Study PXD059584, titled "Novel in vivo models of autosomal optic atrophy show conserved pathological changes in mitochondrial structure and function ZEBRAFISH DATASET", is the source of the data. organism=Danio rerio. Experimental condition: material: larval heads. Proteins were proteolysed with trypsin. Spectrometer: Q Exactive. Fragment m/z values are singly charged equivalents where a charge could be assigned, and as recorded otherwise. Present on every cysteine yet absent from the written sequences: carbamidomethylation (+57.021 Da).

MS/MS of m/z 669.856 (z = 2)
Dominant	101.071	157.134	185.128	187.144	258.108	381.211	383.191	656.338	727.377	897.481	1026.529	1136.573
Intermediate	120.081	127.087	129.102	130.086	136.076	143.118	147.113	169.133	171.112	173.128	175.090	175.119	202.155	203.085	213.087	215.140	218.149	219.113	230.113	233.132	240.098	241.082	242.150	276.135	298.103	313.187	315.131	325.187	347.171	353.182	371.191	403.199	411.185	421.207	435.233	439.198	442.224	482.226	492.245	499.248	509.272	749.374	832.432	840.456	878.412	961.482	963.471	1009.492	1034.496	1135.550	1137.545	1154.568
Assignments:
* 147.113 = y1 +K
* 218.149 = y2 +A
* 381.211 = y3 +Y
* 509.272 = y4 +Q
* 656.338 = y5 +F
* 727.377 = y6 +A
* 840.456 = y7 +I
* 897.481 = y8 +G
* 1026.529 = y9 +E
* 1154.568 = y10 +Q
* 185.128 = b2 +AL
* 313.187 = b3 +Q
* 442.224 = b4 +E
* 499.248 = b5 +G
* 129.102 = y1-H2O
* 130.086 = y1-NH3
* 492.245 = y4-NH3
* 1009.492 = y9-NH3
* 1136.573 = y10-H2O
* 1137.545 = y10-NH3
* 482.226 = b5-NH3
* 157.134 = a2
* 143.118 = internal GI-CO
* 171.112 = internal GI
* 219.113 = internal AF
* 230.113 = internal QE-CO
* 240.098 = internal QE-H2O
* 242.150 = internal LQ
* 258.108 = internal QE
* 276.135 = internal FQ
* 315.131 = internal QEG
* 347.171 = internal AFQ
* 353.182 = internal LQE-H2O
* 371.191 = internal LQE
* 439.198 = internal FQY
* 101.071 = imm. Q
* 120.081 = imm. F
* 136.076 = imm. Y
Peptide call: ALQEGIAFQYAK (0.99)
Modifications: none
Elemental formula: C62H95N15O18
Share of listed intensity explained: 75%
Backbone bonds with an ion: 10 of 11
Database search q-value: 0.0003
Precursor neutral mass: 1337.697 Da
Order not fixed by the main ion series: A1-L2